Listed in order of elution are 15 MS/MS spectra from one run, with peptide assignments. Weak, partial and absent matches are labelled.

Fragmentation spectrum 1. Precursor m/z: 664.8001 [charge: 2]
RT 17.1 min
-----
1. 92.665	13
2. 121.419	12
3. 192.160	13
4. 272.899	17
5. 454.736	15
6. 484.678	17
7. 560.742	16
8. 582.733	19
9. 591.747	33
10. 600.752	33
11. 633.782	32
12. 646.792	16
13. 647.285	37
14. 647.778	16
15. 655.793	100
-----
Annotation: no ion series assigned
Putative peptide: no peptide assigned

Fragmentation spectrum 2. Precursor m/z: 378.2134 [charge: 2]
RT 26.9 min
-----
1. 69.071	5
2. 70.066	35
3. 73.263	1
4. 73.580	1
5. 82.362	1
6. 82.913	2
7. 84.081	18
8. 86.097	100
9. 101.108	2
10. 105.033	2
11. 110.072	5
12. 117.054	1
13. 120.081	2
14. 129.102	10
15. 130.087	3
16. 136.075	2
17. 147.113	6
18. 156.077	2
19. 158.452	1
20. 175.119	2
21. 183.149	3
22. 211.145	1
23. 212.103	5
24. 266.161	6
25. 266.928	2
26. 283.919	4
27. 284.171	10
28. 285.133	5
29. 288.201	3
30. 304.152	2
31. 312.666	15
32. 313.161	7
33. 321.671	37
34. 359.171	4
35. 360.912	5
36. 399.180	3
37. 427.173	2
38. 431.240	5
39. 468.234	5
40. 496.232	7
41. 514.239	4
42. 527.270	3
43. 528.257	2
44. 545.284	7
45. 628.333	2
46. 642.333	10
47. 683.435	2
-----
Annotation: no ion series assigned
Putative peptide: no peptide assigned

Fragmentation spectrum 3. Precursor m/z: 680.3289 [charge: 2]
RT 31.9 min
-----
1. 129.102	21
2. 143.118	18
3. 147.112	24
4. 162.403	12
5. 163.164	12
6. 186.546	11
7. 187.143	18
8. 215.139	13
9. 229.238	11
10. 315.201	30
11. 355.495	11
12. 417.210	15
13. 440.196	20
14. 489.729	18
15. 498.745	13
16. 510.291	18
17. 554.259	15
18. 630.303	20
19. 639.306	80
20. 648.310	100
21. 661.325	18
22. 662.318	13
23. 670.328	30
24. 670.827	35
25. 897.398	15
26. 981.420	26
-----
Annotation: no ion series assigned
Putative peptide: unknown

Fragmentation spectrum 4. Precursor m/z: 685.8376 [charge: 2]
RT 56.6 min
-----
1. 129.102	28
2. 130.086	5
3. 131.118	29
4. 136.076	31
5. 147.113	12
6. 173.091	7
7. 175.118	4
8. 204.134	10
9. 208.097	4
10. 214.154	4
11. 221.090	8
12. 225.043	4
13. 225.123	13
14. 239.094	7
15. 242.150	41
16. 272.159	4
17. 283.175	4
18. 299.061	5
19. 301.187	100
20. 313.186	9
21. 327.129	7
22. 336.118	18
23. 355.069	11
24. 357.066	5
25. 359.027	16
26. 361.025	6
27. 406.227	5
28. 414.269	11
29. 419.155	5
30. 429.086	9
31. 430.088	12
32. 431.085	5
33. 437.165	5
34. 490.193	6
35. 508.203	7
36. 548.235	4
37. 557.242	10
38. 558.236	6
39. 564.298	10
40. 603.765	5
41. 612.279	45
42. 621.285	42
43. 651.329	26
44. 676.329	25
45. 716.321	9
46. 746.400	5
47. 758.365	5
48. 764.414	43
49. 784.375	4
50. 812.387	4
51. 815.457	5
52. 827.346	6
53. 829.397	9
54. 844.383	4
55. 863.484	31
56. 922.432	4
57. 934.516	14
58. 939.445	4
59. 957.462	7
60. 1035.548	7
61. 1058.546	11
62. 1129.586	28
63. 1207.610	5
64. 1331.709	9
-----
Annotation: no ion series assigned
Putative peptide: no reliable match
A peptide near this m/z would explain some peaks: YGDTAVLSSATASK [z=2] - y1 147.113, b3 336.118, y4 406.227, b4 437.165, b5 508.203, y6 564.298, y7 651.329, y8 764.414, y9 863.484, y10 934.516, y13 1207.610

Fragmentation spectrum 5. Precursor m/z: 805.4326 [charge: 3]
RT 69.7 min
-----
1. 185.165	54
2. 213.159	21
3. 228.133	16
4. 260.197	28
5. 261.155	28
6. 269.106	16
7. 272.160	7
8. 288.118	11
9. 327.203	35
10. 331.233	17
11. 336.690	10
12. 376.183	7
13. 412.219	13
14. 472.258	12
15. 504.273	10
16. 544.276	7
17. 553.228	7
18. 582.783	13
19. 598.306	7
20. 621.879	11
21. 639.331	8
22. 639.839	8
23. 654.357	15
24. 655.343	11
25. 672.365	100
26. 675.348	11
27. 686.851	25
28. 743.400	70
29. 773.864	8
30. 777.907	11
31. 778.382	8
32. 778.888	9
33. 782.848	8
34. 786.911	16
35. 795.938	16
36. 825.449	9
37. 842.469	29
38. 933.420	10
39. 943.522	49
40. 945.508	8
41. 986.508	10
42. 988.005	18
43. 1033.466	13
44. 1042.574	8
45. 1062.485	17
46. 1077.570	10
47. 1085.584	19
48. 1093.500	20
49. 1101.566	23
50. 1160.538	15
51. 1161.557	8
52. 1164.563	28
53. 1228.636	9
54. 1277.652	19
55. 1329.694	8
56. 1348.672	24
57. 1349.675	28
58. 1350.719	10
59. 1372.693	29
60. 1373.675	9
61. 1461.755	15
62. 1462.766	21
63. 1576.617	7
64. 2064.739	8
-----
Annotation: no ion series assigned
Putative peptide: no peptide assigned

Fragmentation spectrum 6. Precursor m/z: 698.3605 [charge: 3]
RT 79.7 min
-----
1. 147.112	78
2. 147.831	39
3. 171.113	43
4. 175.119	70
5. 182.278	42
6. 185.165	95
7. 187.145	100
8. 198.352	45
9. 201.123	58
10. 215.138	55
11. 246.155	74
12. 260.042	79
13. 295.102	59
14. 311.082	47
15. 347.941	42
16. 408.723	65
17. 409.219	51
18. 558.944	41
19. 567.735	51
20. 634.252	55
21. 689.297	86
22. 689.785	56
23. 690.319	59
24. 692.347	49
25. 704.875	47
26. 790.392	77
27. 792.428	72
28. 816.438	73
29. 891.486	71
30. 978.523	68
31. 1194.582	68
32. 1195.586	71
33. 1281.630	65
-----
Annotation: no ion series assigned
Putative peptide: not identified

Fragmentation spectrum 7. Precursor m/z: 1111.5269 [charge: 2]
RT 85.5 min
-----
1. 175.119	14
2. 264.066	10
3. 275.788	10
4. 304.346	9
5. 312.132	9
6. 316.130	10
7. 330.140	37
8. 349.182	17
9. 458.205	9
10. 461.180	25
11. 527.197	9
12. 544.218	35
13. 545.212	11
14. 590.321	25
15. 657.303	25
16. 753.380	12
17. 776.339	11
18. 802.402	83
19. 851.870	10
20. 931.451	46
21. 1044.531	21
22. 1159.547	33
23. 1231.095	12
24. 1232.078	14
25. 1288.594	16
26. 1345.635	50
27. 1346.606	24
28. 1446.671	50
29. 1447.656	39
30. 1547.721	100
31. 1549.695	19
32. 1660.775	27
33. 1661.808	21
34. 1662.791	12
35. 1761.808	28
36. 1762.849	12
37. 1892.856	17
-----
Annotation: no ion series assigned
Putative peptide: unassigned
A peptide near this m/z would explain some peaks: NSQMTITTGEDIEPDQLSSR [z=2] - y1 175.119, b3 330.140, y3 349.182, b4 461.180, y5 590.321, y7 802.402, y8 931.451, y9 1044.531, y11 1288.594, y13 1446.671, y14 1547.721

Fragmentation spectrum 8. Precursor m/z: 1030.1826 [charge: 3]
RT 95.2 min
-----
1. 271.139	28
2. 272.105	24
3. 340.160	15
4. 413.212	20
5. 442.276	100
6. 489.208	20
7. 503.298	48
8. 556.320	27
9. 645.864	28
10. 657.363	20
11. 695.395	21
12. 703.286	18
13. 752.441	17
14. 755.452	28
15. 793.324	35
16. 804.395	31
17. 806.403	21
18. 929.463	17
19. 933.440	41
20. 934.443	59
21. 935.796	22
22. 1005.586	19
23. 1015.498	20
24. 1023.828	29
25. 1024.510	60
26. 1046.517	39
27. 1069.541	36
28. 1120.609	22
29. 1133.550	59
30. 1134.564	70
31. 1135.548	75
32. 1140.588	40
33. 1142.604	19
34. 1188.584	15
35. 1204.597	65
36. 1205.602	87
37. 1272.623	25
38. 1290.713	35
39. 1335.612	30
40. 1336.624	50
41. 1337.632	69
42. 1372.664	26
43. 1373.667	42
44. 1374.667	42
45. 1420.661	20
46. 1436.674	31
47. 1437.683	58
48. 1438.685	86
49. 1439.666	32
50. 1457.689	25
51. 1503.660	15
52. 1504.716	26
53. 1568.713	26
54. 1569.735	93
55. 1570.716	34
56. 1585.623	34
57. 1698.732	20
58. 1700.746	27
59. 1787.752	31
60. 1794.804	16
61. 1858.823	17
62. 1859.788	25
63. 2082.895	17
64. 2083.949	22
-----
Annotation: no ion series assigned
Putative peptide: not identified

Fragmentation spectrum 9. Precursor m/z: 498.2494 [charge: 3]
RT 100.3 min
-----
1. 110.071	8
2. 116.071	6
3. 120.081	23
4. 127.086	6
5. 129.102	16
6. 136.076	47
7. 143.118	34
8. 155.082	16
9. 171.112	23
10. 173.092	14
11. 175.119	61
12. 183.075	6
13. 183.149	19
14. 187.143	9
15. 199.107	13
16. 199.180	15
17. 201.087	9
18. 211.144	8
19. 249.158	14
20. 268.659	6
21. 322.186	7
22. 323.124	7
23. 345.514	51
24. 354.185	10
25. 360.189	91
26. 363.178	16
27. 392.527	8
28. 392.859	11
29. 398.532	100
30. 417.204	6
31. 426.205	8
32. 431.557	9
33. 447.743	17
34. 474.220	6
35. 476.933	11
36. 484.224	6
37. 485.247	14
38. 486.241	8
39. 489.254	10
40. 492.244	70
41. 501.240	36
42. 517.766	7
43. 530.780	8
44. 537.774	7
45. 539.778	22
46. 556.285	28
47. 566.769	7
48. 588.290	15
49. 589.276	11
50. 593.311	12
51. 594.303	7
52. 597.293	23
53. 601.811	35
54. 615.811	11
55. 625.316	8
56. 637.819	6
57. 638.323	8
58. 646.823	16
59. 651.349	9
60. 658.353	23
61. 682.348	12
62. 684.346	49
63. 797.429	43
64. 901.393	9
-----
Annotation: no ion series assigned
Putative peptide: unidentified

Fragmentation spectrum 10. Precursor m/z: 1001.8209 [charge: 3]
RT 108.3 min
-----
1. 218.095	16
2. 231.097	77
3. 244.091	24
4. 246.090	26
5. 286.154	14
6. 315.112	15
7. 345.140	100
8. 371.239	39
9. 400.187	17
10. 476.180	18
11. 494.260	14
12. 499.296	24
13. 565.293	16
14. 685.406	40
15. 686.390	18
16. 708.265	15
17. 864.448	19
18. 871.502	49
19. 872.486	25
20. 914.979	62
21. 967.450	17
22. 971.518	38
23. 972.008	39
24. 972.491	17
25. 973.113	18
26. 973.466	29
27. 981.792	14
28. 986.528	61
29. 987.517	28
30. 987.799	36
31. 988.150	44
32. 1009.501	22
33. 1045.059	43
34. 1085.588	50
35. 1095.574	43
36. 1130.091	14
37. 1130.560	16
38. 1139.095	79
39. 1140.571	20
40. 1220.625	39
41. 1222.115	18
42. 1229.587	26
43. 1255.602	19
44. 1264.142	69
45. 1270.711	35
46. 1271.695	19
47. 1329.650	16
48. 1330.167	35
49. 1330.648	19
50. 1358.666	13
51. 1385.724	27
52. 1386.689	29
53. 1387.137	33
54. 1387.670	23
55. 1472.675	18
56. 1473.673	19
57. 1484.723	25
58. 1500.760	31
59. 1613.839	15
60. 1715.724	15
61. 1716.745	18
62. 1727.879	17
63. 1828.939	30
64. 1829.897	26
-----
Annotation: no ion series assigned
Putative peptide: not identified
A peptide near this m/z would explain some peaks: TENMSYSTFITNLDNGKVDSVSVQPVR [z=3] - b2 231.097, b3 345.140, y3 371.239, b4 476.180, y4 499.296, y8 871.502, y9 986.528, y10 1085.588, y12 1270.711

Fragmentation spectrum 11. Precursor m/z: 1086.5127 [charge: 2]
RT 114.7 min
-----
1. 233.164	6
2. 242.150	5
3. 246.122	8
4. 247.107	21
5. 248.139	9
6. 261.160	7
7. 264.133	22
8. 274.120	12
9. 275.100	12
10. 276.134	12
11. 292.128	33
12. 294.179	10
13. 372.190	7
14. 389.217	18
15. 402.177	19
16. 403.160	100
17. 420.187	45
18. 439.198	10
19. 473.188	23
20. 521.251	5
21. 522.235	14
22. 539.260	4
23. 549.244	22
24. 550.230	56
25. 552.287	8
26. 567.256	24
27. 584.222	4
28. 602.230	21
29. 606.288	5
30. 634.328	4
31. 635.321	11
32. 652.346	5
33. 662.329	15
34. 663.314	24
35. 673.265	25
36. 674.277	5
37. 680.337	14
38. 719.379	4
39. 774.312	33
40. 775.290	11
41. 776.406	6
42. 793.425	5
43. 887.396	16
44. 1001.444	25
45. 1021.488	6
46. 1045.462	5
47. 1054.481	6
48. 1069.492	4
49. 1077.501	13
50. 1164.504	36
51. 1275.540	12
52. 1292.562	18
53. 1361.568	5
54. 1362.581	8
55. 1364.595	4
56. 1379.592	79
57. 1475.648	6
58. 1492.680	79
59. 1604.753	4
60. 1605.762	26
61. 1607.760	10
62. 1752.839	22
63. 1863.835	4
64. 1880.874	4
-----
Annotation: no ion series assigned
Putative peptide: unknown

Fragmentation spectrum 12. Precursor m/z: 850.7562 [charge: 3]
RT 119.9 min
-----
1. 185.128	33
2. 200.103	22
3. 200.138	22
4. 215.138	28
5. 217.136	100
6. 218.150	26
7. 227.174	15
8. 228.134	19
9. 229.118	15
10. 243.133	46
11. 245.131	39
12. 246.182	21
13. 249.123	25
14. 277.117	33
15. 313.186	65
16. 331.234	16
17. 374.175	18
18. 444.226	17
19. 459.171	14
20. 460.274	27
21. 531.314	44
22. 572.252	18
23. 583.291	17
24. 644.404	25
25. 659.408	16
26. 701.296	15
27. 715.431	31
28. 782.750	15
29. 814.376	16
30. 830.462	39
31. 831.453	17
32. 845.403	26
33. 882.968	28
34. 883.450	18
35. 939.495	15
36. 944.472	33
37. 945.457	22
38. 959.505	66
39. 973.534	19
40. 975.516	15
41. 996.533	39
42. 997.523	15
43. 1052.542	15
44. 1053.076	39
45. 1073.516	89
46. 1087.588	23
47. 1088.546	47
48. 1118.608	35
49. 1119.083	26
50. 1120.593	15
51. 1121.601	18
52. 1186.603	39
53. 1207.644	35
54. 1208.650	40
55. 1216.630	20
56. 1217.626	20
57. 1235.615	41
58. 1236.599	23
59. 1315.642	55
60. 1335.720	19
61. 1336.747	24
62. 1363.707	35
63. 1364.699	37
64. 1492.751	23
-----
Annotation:
  200.138 y2-H2O
  218.150 y2
  331.234 y3
  374.175 MLE internal
  459.171 DDVE internal
  460.274 y4
  531.314 y5
  644.404 y6
  715.431 y7
  830.462 y8
  845.403 b7
  944.472 b8
  959.505 y9
  1073.516 b9
  1088.546 y10
  1186.603 b10
  1235.615 y11
  1315.642 b11
Putative peptide: KMLELDDVELEFEEDALAEIAK
Confidence: 99%
Share of listed intensity explained: 35%; Order taken from the database: K1-D7, A21-K22

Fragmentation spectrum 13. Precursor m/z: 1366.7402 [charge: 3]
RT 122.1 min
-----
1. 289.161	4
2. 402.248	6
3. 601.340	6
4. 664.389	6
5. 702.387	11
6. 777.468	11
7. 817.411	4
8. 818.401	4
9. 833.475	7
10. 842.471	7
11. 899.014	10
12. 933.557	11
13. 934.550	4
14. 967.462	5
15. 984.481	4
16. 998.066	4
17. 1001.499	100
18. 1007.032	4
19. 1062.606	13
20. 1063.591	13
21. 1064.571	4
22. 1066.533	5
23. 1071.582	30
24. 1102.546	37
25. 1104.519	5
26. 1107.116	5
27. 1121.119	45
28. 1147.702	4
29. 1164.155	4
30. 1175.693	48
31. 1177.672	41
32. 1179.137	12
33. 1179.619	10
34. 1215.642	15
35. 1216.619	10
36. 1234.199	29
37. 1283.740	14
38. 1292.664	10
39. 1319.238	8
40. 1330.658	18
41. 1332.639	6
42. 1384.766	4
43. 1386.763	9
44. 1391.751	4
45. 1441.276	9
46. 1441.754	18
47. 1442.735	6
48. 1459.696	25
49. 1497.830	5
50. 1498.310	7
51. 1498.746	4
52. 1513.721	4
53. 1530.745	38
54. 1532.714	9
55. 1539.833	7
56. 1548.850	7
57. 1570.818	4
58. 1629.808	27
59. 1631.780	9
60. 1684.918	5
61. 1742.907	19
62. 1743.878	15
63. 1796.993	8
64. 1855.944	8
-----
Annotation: no ion series assigned
Putative peptide: no peptide assigned

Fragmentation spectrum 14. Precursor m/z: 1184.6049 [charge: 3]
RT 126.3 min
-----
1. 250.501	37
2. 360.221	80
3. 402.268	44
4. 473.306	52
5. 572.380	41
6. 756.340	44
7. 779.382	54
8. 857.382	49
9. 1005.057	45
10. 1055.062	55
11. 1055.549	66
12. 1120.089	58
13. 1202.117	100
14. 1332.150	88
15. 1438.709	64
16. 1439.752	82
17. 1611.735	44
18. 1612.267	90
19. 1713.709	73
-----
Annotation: no ion series assigned
Putative peptide: unassigned

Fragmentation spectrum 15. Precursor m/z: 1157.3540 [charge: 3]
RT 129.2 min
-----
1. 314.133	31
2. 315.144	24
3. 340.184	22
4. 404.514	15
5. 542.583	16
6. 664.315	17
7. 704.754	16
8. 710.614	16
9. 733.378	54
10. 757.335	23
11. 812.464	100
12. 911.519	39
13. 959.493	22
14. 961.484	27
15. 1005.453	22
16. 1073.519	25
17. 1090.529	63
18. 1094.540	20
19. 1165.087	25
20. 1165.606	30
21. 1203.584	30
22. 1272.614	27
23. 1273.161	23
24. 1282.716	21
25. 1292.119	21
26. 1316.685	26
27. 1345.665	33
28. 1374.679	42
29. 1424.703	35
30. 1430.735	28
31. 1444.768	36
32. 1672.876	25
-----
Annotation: no ion series assigned
Putative peptide: unidentified

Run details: The sample originates from Bacillus atrophaeus ATCC 9372. Sample conditions: strain: ATCC 9372; material: spores; extract: SDS-PAGE single band, trypsin digest. Protein cleavage by trypsin. The instrument used was Q Exactive HF.